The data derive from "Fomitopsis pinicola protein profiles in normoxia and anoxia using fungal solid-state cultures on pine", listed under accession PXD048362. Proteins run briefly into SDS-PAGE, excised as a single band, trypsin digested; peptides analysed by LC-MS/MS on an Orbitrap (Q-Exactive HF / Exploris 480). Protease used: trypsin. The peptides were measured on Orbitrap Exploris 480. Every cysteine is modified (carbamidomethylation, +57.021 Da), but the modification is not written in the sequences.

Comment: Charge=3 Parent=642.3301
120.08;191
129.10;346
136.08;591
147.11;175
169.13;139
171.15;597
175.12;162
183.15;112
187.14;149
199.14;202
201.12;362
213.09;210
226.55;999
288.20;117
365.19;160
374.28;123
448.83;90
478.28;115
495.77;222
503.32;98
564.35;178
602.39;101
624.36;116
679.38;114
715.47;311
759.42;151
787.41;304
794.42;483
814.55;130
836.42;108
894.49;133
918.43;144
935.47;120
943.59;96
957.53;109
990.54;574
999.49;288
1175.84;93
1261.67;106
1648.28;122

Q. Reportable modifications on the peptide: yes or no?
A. None.

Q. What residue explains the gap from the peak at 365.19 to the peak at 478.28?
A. The gap is 113.09, which matches leucine or isoleucine (L/I), residue mass 113.08.

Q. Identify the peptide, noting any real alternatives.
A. QHVLVNDEPVDDYLLR - 0.90 or LHVQVNDEPVDDYLLR - 0.05
The fragments do not clearly separate these candidates.

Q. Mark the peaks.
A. 175.12 [y1], 288.20 [y2], 564.35 [y4], 679.38 [y5], 794.42 [y6], 990.54 [y8], 495.77 [y8(2+)], 365.19 [b3], 478.28 [b4], 935.47 [b8], 918.43 [b8-NH3], 136.08 [imm Y]

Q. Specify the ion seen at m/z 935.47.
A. The peak at m/z 935.47 is the ion b8, which here means the first 8 residues (QHVLVNDE), charge 1+.